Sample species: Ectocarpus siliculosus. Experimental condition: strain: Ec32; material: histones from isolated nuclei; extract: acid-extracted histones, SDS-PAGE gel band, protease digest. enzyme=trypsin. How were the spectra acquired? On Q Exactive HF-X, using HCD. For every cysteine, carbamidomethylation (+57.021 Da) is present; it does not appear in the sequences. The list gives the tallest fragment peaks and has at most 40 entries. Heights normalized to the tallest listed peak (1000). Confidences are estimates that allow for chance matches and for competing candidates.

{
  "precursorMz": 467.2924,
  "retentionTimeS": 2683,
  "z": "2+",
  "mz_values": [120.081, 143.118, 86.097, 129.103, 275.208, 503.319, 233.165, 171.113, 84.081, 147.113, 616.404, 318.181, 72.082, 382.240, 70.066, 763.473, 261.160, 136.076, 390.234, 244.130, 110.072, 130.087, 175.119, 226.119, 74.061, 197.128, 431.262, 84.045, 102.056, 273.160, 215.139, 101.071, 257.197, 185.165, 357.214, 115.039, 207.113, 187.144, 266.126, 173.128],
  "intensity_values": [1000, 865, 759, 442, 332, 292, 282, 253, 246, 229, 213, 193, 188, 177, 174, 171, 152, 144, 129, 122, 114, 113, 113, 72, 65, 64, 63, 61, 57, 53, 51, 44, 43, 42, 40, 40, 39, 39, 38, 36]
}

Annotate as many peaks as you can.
{"147.113": "y1 +K", "275.208": "y2 +K", "390.234": "y3 +D", "503.319": "y4 +I", "616.404": "y5 +I", "763.473": "y6 +F", "382.240": "y6++", "171.113": "b2 +GL", "318.181": "b3 +F", "431.262": "b4 +I", "129.103": "y1-H2O", "130.087": "y1-NH3", "257.197": "y2-H2O", "143.118": "a2", "233.165": "int. LF-CO", "244.130": "int. DK", "261.160": "int. LF", "357.214": "int. IDK", "84.081": "imm K-NH3", "86.097": "imm L/I", "120.081": "imm F"}

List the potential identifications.
GLFIIDKK
Match confidence: 99%

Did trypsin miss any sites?
1 missed: after K7.